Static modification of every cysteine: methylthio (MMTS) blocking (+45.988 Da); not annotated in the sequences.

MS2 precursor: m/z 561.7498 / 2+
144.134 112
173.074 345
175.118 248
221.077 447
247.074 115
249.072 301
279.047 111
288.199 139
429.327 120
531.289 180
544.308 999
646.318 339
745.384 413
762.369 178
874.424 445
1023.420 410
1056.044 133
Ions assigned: 175.118 y1+ +R; 288.199 y2+ +L; 531.289 y4+ +NE; 646.318 y5+ +D; 745.384 y6+ +V; 874.424 y7+ +E; 1023.420 y8+ +C; 249.072 b2+ +VC; 221.077 a2+; 279.047 internal CE
Match: VCEVDNELR
Assignment confidence: 99%
PTMs: only the fixed ones
Theoretical neutral mass: 1121.4845 Da
Precursor error: +0.5 ppm
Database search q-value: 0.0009
Protein: Deoxynucleoside triphosphate triphosphohydrolase SAMHD1 (SAMHD1, Q9Y3Z3)
Species: Homo sapiens
Neutral mass: 1121.485 Da

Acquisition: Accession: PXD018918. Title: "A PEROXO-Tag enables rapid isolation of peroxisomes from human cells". Derived from Homo sapiens. The study introduces a peroxisome-targeted 3XHA epitope tag (PEROXO-Tag) and an anti-HA immunoprecipitation workflow for rapid isolation of peroxisomes from HEK293T cells, characterised by proteomics. Sample conditions: strain: HEK293T; material: whole-cell lysate; extract: none (whole-cell digest); pool: Control-PEROXO and HA-PEROXO cells combined, high pH fractionated. Proteolytic enzyme: trypsin. Analysis was carried out on Q Exactive HF-X.